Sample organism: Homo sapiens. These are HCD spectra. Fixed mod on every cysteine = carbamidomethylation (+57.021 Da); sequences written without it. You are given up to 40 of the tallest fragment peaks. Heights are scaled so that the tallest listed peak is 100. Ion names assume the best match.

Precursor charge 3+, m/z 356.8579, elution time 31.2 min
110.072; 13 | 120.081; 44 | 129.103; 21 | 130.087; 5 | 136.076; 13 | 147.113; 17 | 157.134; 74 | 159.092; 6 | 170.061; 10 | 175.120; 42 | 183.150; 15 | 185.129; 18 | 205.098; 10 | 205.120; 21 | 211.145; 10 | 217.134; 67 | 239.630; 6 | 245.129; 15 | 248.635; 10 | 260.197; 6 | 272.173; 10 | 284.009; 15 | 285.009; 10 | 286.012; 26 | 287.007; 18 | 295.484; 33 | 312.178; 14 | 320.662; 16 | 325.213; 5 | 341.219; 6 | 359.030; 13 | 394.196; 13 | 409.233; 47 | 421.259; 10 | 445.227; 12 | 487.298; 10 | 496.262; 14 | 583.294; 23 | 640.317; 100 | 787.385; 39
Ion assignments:
640.317	y6
157.134	a2
217.134	int(PF-CO)
409.233	y3
120.081	imm(F)
175.120	y1
787.385	y7
295.484	y8+++
583.294	y5
205.120	y3++
185.129	b2
320.662	y6++
183.150	int(LP-CO)
245.129	int(PF)
312.178	y2
496.262	y4
110.072	imm(H)
394.196	y7++
248.635	y4++
205.098	int(FG)
211.145	int(LP)
239.630	y4-H2O++
Top candidate: ALPFGSSPHR
Reliability: 0.99
Chemical formula: C48H73N15O13 | Precursor error: +0.6 ppm | Explained intensity: 75% | Cleavages seen: 8 of 9 | Protein match: Osteopetrosis-associated transmembrane protein 1 (OSTM1, Q86WC4) | Measured neutral mass: 1067.552 Da | Residues whose order the peaks leave open: A1-L2